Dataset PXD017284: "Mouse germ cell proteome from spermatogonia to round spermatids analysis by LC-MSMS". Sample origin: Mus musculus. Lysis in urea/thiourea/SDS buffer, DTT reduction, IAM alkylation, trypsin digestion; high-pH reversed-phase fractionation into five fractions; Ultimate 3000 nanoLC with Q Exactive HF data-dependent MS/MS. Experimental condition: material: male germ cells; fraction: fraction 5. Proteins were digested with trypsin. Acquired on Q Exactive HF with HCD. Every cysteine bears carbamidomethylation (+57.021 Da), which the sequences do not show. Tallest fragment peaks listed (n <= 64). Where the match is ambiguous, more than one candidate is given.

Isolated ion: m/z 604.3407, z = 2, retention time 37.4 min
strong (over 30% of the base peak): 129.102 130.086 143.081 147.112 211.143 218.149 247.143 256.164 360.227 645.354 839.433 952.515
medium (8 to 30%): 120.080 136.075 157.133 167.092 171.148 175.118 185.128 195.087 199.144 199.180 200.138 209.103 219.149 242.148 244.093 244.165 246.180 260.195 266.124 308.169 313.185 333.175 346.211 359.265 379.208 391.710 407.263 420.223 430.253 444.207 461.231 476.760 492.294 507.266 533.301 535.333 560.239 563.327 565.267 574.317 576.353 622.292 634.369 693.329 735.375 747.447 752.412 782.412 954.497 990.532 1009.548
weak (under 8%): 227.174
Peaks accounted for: y1-H2O at 129.10 | y1-NH3 at 130.09 | b2 at 143.08 | y1 at 147.11 | int(AL-CO) at 157.13 | int(GH-CO) at 167.09 | int(AL) at 185.13 | int(GH) at 195.09 | int(LL-CO) at 199.18 | y2-H2O at 200.14 | int(HA) at 209.10 | y2 at 218.15 | int(LL) at 227.17 | int(LQ) at 242.15 | int(QD) at 244.09 | b3 at 256.16 | int(GHA) at 266.12 | int(LGH) at 308.17 | int(ALQ) at 313.19 | y3 at 333.18 | int(LGHA) at 379.21 | y7^2 at 391.71 | y8^2 at 420.22 | y4-NH3 at 444.21 | y4 at 461.23 | y9^2 at 476.76 | y10^2 at 533.30 | a6 at 535.33 | b6 at 563.33 | y5 at 574.32 | b7 at 634.37 | y6 at 645.35 | b8 at 747.45 | y7 at 782.41 | y8 at 839.43 | y9 at 952.52 | b10 at 990.53
Possible peptides:
1. AALLGHALQDAK (secure)
PTMs: none
Intensity explained: 68%
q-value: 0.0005
Protein: Thioredoxin reductase 3 (Txnrd3, Q99MD6)
Species: Mus musculus
Neutral mass: 1206.667 Da
Order taken from the database: none